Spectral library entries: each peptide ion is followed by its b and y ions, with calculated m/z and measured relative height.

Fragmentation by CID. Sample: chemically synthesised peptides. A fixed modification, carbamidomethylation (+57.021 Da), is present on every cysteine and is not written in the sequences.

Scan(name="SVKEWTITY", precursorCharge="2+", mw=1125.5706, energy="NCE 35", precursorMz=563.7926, ms2={182.081: (22, "y1"), 187.108: (6, "b2"), 283.129: (82, "y2"), 315.203: (4, "b3"), 366.190: (1, "b6²⁺"), 396.213: (7, "y3"), 422.732: (2, "b7²⁺"), 444.245: (5, "b4"), 470.742: (1, "y7²⁺"), 473.256: (46, "b8²⁺"), 497.261: (22, "y4"), 520.277: (1, "y8²⁺"), 630.325: (31, "b5"), 683.340: (5, "y5"), 731.372: (14, "b6"), 812.383: (9, "y6"), 844.456: (100, "b7"), 940.477: (33, "y7"), 945.504: (53, "b8")})

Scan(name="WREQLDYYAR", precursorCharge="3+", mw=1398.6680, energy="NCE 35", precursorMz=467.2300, ms2={172.097: (1, "b2²⁺"), 175.119: (2, "y1"), 205.113: (2, "y3²⁺"), 236.619: (1, "b3²⁺"), 246.156: (27, "y2"), 286.645: (26, "y4²⁺"), 300.648: (8, "b4²⁺"), 343.188: (35, "b2"), 344.158: (15, "y5²⁺"), 357.190: (42, "b5²⁺"), 400.701: (11, "y6²⁺"), 409.219: (73, "y3"), 414.704: (100, "b6²⁺"), 472.230: (3, "b3"), 496.235: (43, "b7²⁺"), 529.251: (3, "y8²⁺"), 572.283: (82, "y4"), 577.767: (9, "b8²⁺"), 600.289: (22, "b4"), 607.302: (13, "y9²⁺"), 613.285: (2, "b9²⁺"), 687.310: (61, "y5"), 713.373: (14, "b5"), 800.394: (4, "y6"), 828.400: (12, "b6"), 928.452: (1, "y7"), 991.463: (2, "b7"), 1057.495: (1, "y8"), 1154.526: (1, "b8")})

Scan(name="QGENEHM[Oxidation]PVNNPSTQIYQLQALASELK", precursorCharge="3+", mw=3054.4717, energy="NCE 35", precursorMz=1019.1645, ms2={315.130: (1, "b3"), 348.141: (1, "b6²⁺"), 366.219: (1, "y7²⁺"), 389.239: (3, "y3"), 429.173: (1, "b4"), 430.248: (1, "y8²⁺"), 476.271: (20, "y4"), 486.790: (1, "y9²⁺"), 519.719: (2, "b9²⁺"), 547.309: (24, "y5"), 558.215: (5, "b5"), 576.741: (1, "b10²⁺"), 632.351: (6, "y11²⁺"), 633.762: (6, "b11²⁺"), 660.393: (25, "y6"), 695.274: (3, "b6"), 725.804: (4, "b13²⁺"), 731.430: (32, "y7"), 752.922: (3, "y13²⁺"), 776.328: (9, "b14²⁺"), 803.446: (1, "y14²⁺"), 842.310: (27, "b7"), 859.488: (54, "y8"), 896.900: (37, "b16²⁺"), 939.362: (4, "b8"), 952.510: (18, "y17²⁺"), 972.572: (42, "y9"), 1038.431: (5, "b9"), 1042.461: (5, "b18²⁺"), 1059.066: (4, "y19²⁺"), 1100.631: (45, "y10"), 1152.474: (5, "b10"), 1249.639: (35, "y22²⁺"), 1263.694: (100, "y11"), 1266.517: (16, "b11"), 1334.127: (3, "b24²⁺"), 1363.570: (4, "b12"), 1376.778: (23, "y12"), 1435.703: (2, "y25²⁺"), 1450.602: (1, "b13"), 1504.837: (15, "y13"), 1551.649: (1, "b14"), 1605.885: (5, "y14"), 1679.708: (1, "b15"), 1692.917: (1, "y15"), 1789.969: (2, "y16"), 1792.792: (1, "b16"), 1904.012: (2, "y17"), 1955.855: (1, "b17")})

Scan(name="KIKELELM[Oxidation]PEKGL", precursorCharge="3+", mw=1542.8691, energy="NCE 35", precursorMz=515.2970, ms2={159.113: (1, "y3²⁺"), 189.123: (6, "y2"), 242.186: (12, "b2"), 272.160: (22, "y5²⁺"), 306.708: (2, "b5²⁺"), 317.218: (9, "y3"), 345.678: (12, "y6²⁺"), 370.281: (5, "b3"), 371.229: (4, "b6²⁺"), 402.220: (20, "y7²⁺"), 446.261: (7, "y4"), 466.742: (13, "y8²⁺"), 499.324: (16, "b4"), 501.289: (45, "b8²⁺"), 543.314: (100, "y5"), 549.815: (1, "b9²⁺"), 612.408: (9, "b5"), 614.336: (8, "b10²⁺"), 651.852: (16, "y11²⁺"), 678.384: (10, "b11²⁺"), 690.349: (21, "y6"), 706.895: (10, "b12²⁺"), 708.394: (36, "y12²⁺"), 741.451: (17, "b6"), 803.433: (8, "y7"), 854.535: (6, "b7"), 932.476: (1, "y8"), 1001.570: (4, "b8"), 1174.602: (1, "y10")})

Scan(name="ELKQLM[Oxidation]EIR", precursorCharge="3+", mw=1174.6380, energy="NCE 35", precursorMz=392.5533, ms2={144.605: (1, "y2²⁺"), 175.119: (5, "y1"), 186.118: (1, "b3²⁺"), 209.126: (1, "y3²⁺"), 243.134: (1, "b2"), 282.644: (31, "y4²⁺"), 288.203: (14, "y2"), 339.186: (19, "y5²⁺"), 371.229: (100, "b3"), 403.215: (1, "y6²⁺"), 417.246: (92, "y3"), 444.728: (1, "b7²⁺"), 467.263: (31, "y7²⁺"), 499.287: (1, "b4"), 501.270: (1, "b8²⁺"), 523.805: (1, "y8²⁺"), 564.281: (28, "y4"), 612.372: (1, "b5"), 677.365: (1, "y5"), 759.407: (1, "b6"), 805.424: (1, "y6"), 933.519: (1, "y7")})

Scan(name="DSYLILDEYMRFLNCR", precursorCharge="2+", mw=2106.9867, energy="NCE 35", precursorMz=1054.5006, ms2={335.150: (1, "y2"), 366.130: (2, "b3"), 449.193: (2, "y3"), 479.214: (3, "b4"), 562.277: (3, "y4"), 580.279: (9, "y8²⁺"), 592.298: (3, "b5"), 644.800: (71, "y9²⁺"), 700.332: (1, "b11²⁺"), 702.313: (3, "y10²⁺"), 705.382: (2, "b6"), 709.345: (8, "y5"), 758.855: (1, "y11²⁺"), 773.866: (1, "b12²⁺"), 815.397: (2, "y12²⁺"), 820.409: (4, "b7"), 830.408: (1, "b13²⁺"), 865.446: (1, "y6"), 871.939: (1, "y13²⁺"), 887.429: (1, "b14²⁺"), 953.471: (3, "y14²⁺"), 967.445: (2, "b15²⁺"), 996.487: (1, "y7"), 996.987: (100, "y15²⁺"), 1112.515: (1, "b9"), 1159.550: (2, "y8"), 1243.555: (1, "b10"), 1288.593: (3, "y9"), 1399.656: (3, "b11"), 1403.620: (1, "y10"), 1516.703: (1, "y11"), 1546.725: (1, "b12"), 1629.788: (1, "y12"), 1659.809: (3, "b13"), 1773.852: (2, "b14"), 1905.935: (1, "y14"), 1933.882: (2, "b15")})

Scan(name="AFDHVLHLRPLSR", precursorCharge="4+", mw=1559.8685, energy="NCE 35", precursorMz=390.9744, ms2={175.119: (1, "y1"), 188.121: (1, "y3²⁺"), 210.134: (1, "y5³⁺"), 219.113: (3, "b2"), 236.103: (1, "b4²⁺"), 247.829: (1, "y6³⁺"), 262.151: (1, "y2"), 274.142: (1, "b7³⁺"), 285.637: (1, "b5²⁺"), 293.515: (3, "y7³⁺"), 311.836: (1, "b8³⁺"), 314.698: (1, "y5²⁺"), 331.210: (1, "y8³⁺"), 334.140: (2, "b3"), 342.179: (1, "b6²⁺"), 364.233: (2, "y9³⁺"), 371.240: (6, "y6²⁺"), 375.235: (1, "y3"), 409.919: (24, "y10³⁺"), 433.916: (1, "b11³⁺"), 439.770: (8, "y7²⁺"), 448.262: (100, "y11³⁺"), 462.926: (1, "b12³⁺"), 467.251: (1, "b8²⁺"), 471.199: (2, "b4"), 472.288: (3, "y4"), 496.312: (7, "y8²⁺"), 497.284: (51, "y12³⁺"), 545.846: (10, "y9²⁺"), 570.267: (1, "b5"), 593.828: (1, "b10²⁺"), 614.375: (1, "y10²⁺"), 628.389: (1, "y5"), 650.370: (1, "b11²⁺"), 671.889: (1, "y11²⁺"), 683.351: (1, "b6"), 741.473: (1, "y6"), 820.410: (1, "b7"), 878.532: (1, "y7"), 933.494: (1, "b8")})

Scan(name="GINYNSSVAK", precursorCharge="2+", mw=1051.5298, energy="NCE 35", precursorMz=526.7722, ms2={171.113: (14, "b2"), 218.150: (8, "y2"), 246.145: (1, "y5²⁺"), 285.156: (15, "b3"), 303.166: (1, "y6²⁺"), 317.218: (4, "y3"), 384.698: (1, "y7²⁺"), 404.250: (10, "y4"), 441.719: (88, "y8²⁺"), 448.219: (11, "b4"), 491.282: (13, "y5"), 498.261: (2, "y9²⁺"), 562.262: (6, "b5"), 605.325: (31, "y6"), 649.294: (5, "b6"), 736.326: (1, "b7"), 768.389: (36, "y7"), 835.394: (7, "b8"), 882.432: (100, "y8"), 906.432: (8, "b9")})

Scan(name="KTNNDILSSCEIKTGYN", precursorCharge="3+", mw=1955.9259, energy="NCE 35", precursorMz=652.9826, ms2={230.150: (1, "b2"), 287.135: (1, "b5²⁺"), 296.124: (3, "y2"), 344.193: (1, "b3"), 348.190: (1, "y6²⁺"), 353.146: (1, "y3"), 400.219: (2, "b7²⁺"), 412.711: (1, "y7²⁺"), 443.735: (2, "b8²⁺"), 454.193: (14, "y4"), 458.236: (1, "b4"), 487.251: (1, "b9²⁺"), 492.726: (3, "y8²⁺"), 536.242: (5, "y9²⁺"), 567.266: (4, "b10²⁺"), 573.263: (5, "b5"), 579.758: (8, "y10²⁺"), 582.288: (18, "y5"), 631.788: (11, "b11²⁺"), 636.300: (9, "y11²⁺"), 686.347: (6, "b6"), 688.330: (17, "b12²⁺"), 695.372: (12, "y6"), 750.356: (1, "y13²⁺"), 752.377: (36, "b13²⁺"), 799.431: (9, "b7"), 802.901: (8, "b14²⁺"), 807.377: (2, "y14²⁺"), 824.415: (8, "y7"), 831.412: (21, "b15²⁺"), 864.399: (2, "y15²⁺"), 886.463: (5, "b8"), 912.943: (100, "b16²⁺"), 914.923: (4, "y16²⁺"), 973.495: (3, "b9"), 984.445: (2, "y8"), 1071.478: (1, "y9"), 1133.526: (1, "b10"), 1158.510: (1, "y10"), 1262.568: (1, "b11"), 1271.594: (1, "y11"), 1375.652: (2, "b12"), 1384.678: (1, "y12")})

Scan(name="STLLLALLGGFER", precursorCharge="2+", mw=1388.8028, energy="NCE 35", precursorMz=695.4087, ms2={302.171: (1, "b3"), 304.162: (3, "y2"), 396.224: (1, "y7²⁺"), 451.230: (8, "y3"), 488.285: (3, "y9²⁺"), 508.251: (41, "y4"), 528.339: (9, "b5"), 565.273: (100, "y5"), 599.376: (24, "b6"), 601.369: (6, "y11²⁺"), 651.893: (7, "y12²⁺"), 678.357: (39, "y6"), 712.460: (14, "b7"), 791.441: (14, "y7"), 825.544: (53, "b8"), 862.478: (14, "y8"), 882.566: (25, "b9"), 939.587: (5, "b10"), 975.562: (8, "y9"), 1086.656: (4, "b11"), 1215.698: (9, "b12")})

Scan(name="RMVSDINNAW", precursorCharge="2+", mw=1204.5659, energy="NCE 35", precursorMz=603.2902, ms2={205.097: (43, "y1"), 276.134: (10, "y2"), 288.149: (3, "b2"), 295.142: (1, "b5²⁺"), 351.684: (2, "b6²⁺"), 387.217: (11, "b3"), 390.177: (3, "y3"), 465.727: (17, "b8²⁺"), 474.249: (13, "b4"), 501.245: (90, "b9²⁺"), 504.220: (19, "y4"), 589.276: (25, "b5"), 617.304: (2, "y5"), 702.360: (26, "b6"), 732.331: (7, "y6"), 816.403: (13, "b7"), 819.363: (8, "y7"), 918.432: (3, "y8"), 930.446: (16, "b8"), 1001.483: (100, "b9")})